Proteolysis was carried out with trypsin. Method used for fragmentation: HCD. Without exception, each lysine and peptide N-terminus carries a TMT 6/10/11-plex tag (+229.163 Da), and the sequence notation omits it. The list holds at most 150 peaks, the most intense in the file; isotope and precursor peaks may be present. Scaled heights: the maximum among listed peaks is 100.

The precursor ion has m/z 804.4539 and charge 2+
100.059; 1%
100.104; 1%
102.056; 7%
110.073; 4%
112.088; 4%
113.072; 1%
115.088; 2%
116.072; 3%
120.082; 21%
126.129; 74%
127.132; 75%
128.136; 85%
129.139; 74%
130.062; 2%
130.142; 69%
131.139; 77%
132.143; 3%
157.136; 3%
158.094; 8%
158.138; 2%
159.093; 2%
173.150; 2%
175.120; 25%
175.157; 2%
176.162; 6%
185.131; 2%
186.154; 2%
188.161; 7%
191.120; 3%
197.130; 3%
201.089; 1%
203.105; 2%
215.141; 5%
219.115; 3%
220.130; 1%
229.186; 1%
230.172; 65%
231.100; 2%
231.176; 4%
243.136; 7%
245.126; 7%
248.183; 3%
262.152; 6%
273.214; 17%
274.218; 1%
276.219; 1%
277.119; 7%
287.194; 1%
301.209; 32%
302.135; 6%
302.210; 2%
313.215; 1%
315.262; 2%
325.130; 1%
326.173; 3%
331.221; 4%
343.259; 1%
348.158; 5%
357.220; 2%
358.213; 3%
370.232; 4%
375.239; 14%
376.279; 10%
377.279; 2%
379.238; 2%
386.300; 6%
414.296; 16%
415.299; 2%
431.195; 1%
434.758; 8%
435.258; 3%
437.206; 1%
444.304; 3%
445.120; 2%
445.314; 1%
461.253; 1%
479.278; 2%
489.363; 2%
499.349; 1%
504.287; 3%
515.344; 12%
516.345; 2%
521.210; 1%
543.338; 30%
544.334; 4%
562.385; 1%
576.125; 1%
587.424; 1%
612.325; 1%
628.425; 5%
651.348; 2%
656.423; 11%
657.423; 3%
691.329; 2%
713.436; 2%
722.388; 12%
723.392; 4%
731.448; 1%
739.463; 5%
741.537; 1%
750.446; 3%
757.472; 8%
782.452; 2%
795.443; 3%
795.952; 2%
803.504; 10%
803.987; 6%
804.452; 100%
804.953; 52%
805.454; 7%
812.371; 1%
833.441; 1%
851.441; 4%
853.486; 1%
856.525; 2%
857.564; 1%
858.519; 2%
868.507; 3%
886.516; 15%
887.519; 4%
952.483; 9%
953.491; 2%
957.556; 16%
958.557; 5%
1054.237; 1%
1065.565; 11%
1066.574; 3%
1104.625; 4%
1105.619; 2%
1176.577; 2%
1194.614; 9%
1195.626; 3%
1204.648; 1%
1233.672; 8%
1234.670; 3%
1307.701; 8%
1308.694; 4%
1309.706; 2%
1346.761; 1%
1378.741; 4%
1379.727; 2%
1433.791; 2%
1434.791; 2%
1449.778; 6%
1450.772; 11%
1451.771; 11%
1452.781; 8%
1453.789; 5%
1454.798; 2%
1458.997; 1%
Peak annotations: [(175.12, "y1 +R"), (262.15, "y2 +S"), (375.24, "y3 +I"), (504.29, "y4 +E"), (651.35, "y5 +F"), (722.39, "y6 +A"), (851.44, "y7 +E"), (952.48, "y8 +T"), (1065.57, "y9 +I"), (1194.61, "y10 +E"), (1307.70, "y11 +L"), (301.21, "b1 +A"), (414.30, "b2 +L"), (543.34, "b3 +E"), (656.42, "b4 +I"), (757.47, "b5 +T"), (886.52, "b6 +E"), (957.56, "b7 +A"), (1104.63, "b8 +F"), (1233.67, "b9 +E"), (1346.76, "b10 +I"), (1433.79, "b11 +S"), (158.09, "y1-NH3"), (245.13, "y2-NH3"), (358.21, "y3-NH3"), (739.46, "b5-H2O"), (868.51, "b6-H2O"), (273.21, "a1"), (386.30, "a2"), (515.34, "a3"), (628.43, "a4"), (858.52, "a6"), (795.44, "prec-H2O 2+"), (804.45, "prec 2+"), (191.12, "int. AF-CO"), (197.13, "int. IT-H2O"), (201.09, "int. EA"), (203.11, "int. TE-CO"), (215.14, "int. IT"), (219.12, "int. AF"), (231.10, "int. TE"), (243.14, "int. LE"), (277.12, "int. FE"), (348.16, "int. EAF"), (102.06, "imm(E)"), (112.09, "imm(R-NH3)"), (120.08, "imm(F)"), (230.17, "whole tag"), (126.13, "reporter ion"), (127.13, "reporter ion"), (128.14, "reporter ion"), (129.14, "reporter ion"), (130.14, "reporter ion"), (131.14, "reporter ion"), (132.14, "reporter ion isotope"), (231.18, "whole tag isotope"), (274.22, "a1 isotope"), (302.21, "b1 isotope"), (415.30, "b2 isotope"), (516.35, "a3 isotope"), (657.42, "b4 isotope"), (723.39, "y6 isotope"), (795.95, "prec-H2O 2+ isotope"), (804.95, "prec 2+ isotope"), (805.45, "prec 2+ 2nd isotope"), (887.52, "b6 isotope"), (953.49, "y8 isotope"), (958.56, "b7 isotope"), (1066.57, "y9 isotope"), (1105.62, "b8 isotope"), (1195.63, "y10 isotope"), (1234.67, "b9 isotope"), (1308.69, "y11 isotope"), (1309.71, "y11 2nd isotope"), (1434.79, "b11 isotope")]
ID: ALEITEAFEISR, probability 99%
Mods: only the fixed ones
Chemical formula: C69[13C]4H119N16[15N]O23
Matched intensity: 84%
Bond coverage: 11 of 11